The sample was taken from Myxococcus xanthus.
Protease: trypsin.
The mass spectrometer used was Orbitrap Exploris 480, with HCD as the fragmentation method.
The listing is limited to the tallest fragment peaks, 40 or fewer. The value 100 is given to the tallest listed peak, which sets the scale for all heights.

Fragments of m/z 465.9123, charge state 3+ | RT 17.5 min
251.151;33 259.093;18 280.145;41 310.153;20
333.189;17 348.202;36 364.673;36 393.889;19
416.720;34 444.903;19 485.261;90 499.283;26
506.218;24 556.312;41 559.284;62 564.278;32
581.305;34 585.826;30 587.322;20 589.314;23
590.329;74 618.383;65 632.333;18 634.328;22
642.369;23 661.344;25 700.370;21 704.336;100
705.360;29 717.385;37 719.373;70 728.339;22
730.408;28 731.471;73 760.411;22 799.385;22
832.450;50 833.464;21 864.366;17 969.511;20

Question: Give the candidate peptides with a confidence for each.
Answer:
  SEPIHLYGPPSAK (near certain, 99%)

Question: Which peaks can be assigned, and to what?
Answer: 499.283 = y5, 556.312 = y6, 719.373 = y7, 832.450 = y8, 969.511 = y9, 485.261 = y9^2, 590.329 = y11^2, 393.889 = y11^3, 564.278 = b5, 348.202 = int. PIH